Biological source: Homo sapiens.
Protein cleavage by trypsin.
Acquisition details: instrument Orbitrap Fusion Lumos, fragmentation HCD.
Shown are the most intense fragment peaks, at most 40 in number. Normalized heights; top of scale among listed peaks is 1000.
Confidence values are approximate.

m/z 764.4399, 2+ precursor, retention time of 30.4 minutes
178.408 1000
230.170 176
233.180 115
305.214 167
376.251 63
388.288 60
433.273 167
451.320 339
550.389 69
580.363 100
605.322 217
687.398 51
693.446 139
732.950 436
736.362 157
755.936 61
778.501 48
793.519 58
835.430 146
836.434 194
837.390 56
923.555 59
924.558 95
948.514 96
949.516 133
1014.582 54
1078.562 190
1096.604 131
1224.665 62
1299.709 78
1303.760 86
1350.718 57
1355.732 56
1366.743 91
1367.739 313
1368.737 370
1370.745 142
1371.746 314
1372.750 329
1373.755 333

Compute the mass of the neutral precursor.
It comes to 1526.865 Da, via (m/z − 1.00728) × 2.

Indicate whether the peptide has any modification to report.
Yes, modified as follows: a TMTpro tag on the N-terminus and a TMTpro tag on K8.

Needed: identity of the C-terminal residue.
Lysine (K).

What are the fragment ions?
- y1+, 451.320
- y2+, 580.363
- y3+, 693.446
- y5+, 923.555
- b1+, 433.273
- b3+, 605.322
- b4+, 736.362
- b5+, 835.430
- b6+, 948.514
- whole tag, 305.214

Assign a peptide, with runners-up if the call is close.
[+304.2071]-QGDMVLEK[+304.2071]
Assignment confidence: 0.99

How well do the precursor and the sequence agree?
The error is +1.9 ppm relative to the theoretical m/z of 764.4385.

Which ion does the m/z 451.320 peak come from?
You are looking at y1+ at m/z 451.320, which corresponds to the last residue (K), charge 1+.

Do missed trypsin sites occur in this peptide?
No site was missed.

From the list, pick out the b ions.
b1, b3, b4, b5 and b6.